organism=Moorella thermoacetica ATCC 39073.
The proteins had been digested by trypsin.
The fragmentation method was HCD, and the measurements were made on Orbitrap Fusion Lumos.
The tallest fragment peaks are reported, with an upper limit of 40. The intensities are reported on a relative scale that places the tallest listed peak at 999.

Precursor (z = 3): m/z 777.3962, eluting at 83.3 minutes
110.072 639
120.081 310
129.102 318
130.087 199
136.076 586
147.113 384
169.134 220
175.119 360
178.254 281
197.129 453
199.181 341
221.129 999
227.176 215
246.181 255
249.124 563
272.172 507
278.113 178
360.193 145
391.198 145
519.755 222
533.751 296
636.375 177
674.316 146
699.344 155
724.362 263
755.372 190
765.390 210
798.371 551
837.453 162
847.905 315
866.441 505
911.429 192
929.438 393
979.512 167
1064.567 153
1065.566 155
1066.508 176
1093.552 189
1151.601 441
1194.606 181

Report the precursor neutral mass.
First m/z − 1.00728, then × 3: 2329.167 Da.

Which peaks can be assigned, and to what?
110.072 (imm. H), 120.081 (imm. F), 129.102 (y1-H2O), 130.087 (y1-NH3), 136.076 (imm. Y), 147.113 (y1), 221.129 (a2), 246.181 (y2), 249.124 (b2), 278.113 (int. YN), 391.198 (int. YNI), 533.751 (b9^2+), 636.375 (y5), 699.344 (b6), 798.371 (b14^2+), 847.905 (b15^2+), 911.429 (b8-H2O), 929.438 (b8), 1064.567 (y9), 1065.566 (y9 M+1), 1066.508 (b9), 1151.601 (y10)

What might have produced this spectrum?
TFLEHATEHLSAEEVYNIVK
P(correct): 0.99
Not ruled out: none found

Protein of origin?
Ferric uptake regulator, Fur family (Moth_1147, Q2RJC8), residues 29 to 48.

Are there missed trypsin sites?
No site was missed.